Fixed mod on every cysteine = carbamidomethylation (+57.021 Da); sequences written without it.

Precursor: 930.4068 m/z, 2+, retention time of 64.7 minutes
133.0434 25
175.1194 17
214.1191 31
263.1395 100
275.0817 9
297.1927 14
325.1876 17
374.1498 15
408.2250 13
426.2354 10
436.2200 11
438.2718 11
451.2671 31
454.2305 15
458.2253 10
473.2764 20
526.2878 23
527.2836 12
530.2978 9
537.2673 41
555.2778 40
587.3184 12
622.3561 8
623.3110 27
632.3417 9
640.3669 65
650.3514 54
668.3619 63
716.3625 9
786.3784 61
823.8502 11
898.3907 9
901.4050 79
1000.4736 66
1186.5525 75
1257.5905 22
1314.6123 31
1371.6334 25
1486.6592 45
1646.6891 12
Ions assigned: y1+ +R 175.1194, y3+ +YL 451.2671, y5+ +GD 623.3110, y6+ +Y 786.3784, y7+ +D 901.4050, y8+ +V 1000.4736, y9+ +W 1186.5525, y10+ +A 1257.5905, y11+ +G 1314.6123, y12+ +G 1371.6334, y13+ +N(+0.98) 1486.6592, y14+ +C 1646.6891, y14++ 823.8502, b2+ +VN 214.1191, b3+ +C 374.1498, internal-NC 275.0817, imm. C(cam) 133.0434
Top hit: VNCN(+0.98)GGAWVDYGDYLR (confidence 0.99)
Modified residues: deamidation on N4; Elemental formula: C81H114N22O27S; Error: +2.5 ppm; Intensity explained: 50%; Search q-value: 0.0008; Source protein: Uncharacterized protein LOC116295620 isoform X3 (LOC116295620, A0A6P8HSK9); Observed mass: 1858.799 Da; Order not fixed by the main ion series: V1-N2, G12-D13, Y14-L15

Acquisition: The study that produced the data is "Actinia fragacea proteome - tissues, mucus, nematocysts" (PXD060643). Source organism: Actinia fragacea. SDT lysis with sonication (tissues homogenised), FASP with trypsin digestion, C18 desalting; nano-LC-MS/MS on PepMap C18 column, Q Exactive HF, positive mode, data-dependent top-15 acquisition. Sample details: extract: SDT buffer protein extract, trypsin digest. Cleaved with trypsin. Run on Q Exactive HF, fragmented with HCD.